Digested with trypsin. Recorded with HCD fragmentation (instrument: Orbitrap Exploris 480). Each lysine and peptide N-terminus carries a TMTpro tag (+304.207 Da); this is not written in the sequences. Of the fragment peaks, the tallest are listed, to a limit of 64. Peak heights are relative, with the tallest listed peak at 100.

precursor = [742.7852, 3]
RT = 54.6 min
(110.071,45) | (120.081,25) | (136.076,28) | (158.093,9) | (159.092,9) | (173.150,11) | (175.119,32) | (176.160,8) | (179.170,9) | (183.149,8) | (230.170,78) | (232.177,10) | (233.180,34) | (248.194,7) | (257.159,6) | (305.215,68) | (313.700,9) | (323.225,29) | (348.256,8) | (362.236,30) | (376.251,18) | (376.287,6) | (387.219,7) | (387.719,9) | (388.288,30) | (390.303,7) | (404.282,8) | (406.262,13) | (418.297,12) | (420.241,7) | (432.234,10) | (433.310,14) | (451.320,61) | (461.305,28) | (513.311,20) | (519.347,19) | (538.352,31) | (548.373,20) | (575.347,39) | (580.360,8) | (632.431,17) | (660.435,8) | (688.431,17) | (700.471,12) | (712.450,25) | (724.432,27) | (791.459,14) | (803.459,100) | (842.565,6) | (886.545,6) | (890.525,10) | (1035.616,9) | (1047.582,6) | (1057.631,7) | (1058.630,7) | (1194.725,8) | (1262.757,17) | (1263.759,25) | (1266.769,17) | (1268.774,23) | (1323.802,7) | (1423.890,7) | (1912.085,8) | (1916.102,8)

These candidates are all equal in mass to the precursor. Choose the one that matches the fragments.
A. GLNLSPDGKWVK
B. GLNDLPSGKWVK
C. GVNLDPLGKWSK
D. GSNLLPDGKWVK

GVNLDPLGKWSK, listed as C. For the b and y ions, the match counts are 3 for A, 2 for B, 10 for C and 3 for D.

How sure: 99%
Labelled peaks:
159.092 immonium W
305.215 whole tag
362.236 b1
433.310 a2
451.320 y1
461.305 b2
538.352 y2
575.347 b3
660.435 a4
688.431 b4
700.471 int(PLGK)
712.450 y7^2
724.432 y3
803.459 b5
886.545 int(PLGKW)
1423.890 y7